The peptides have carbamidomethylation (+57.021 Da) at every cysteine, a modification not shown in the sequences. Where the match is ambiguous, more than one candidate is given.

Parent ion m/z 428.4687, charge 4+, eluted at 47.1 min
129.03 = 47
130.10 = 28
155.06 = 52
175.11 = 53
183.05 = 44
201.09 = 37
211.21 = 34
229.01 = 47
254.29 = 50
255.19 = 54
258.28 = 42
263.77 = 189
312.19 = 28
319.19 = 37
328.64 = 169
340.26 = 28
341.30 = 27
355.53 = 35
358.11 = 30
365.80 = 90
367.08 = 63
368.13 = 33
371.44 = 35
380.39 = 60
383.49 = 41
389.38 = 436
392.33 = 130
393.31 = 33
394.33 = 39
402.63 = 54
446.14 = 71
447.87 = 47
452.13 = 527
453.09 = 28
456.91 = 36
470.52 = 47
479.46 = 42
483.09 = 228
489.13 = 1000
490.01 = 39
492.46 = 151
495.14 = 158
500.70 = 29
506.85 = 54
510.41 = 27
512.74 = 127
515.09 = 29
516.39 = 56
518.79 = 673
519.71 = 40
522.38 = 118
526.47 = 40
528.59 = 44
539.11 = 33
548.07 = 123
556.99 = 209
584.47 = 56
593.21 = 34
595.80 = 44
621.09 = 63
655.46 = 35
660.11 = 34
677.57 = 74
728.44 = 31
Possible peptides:
#1 [+27.9949]-EAELKEAEKELHEK | 75%
#2 none of these | 25%
Neutral mass: 1709.846 Da
Peak annotations: a2 201.09; b2 229.01; y4^2 263.77; y8^3 or y5^2 328.64; b3 358.11; y6^2 392.33; y11^3 452.13; y12-18^3 489.13; y8^2 492.46; y12^3 495.14; y13^3 518.79; b13^3 522.38; y9^2 556.99; y5 655.46; b6 728.44

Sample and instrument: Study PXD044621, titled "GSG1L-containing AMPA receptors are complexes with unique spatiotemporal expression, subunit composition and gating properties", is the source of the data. Sample species: Rattus norvegicus. Conditions of this sample: material: brain membranes; extract: affinity purified protein complexes, in-gel tryptic digest. Digestion: trypsin. Which instrument? LTQ Orbitrap Elite. Expect fragment mass errors of up to 0.5 m/z.